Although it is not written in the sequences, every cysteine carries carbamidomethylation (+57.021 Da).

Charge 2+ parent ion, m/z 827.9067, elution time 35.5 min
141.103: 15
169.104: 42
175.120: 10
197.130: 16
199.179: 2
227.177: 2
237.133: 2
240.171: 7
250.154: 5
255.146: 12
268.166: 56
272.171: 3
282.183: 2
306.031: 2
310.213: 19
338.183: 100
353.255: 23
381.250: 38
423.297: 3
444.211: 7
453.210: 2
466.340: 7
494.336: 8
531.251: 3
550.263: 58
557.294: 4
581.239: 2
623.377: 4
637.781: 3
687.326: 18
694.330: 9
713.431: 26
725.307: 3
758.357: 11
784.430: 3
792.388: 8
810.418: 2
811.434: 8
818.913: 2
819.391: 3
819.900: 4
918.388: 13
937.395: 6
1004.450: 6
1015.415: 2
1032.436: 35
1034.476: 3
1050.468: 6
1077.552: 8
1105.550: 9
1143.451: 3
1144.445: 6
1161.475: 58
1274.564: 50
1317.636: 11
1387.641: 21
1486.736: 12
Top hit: APVIIENCAHPDYR
Certainty: 0.99
Precursor error: +3.3 ppm
From protein: Acetyl-CoA hydrolase/transferase family protein (BruAb1_1062, Q57D74)
Position in protein: 444-457
Species: Brucella abortus
Order not fixed by the main ion series: P2-V3
Fragment annotation:
  175.12 y1
  338.18 y2
  453.21 y3
  550.26 y4
  687.33 y5
  758.36 y6
  918.39 y7
  1032.44 y8
  1161.48 y9
  581.24 y9^2+
  1274.56 y10
  637.78 y10^2+
  1387.64 y11
  694.33 y11^2+
  792.39 y13^2+
  268.17 b3
  381.25 b4
  494.34 b5
  623.38 b6
  1105.55 b10
  1317.64 b12
  1015.42 y8-17
  1144.45 y9-17
  250.15 b3-18
  141.10 a2
  240.17 a3
  353.26 a4
  466.34 a5
  1077.55 a10
  819.39 prec-17^2+
  197.13 PV internal
  199.18 II-28 internal
  227.18 II internal
  310.21 PVI internal
  423.30 PVII internal
  819.90 prec-17^2+ iso1

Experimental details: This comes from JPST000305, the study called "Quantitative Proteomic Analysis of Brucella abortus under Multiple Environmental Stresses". The sample derives from Brucella abortus. Experimental condition: strain: 104-M; material: cells. enzyme=trypsin. Instrument | Q Exactive.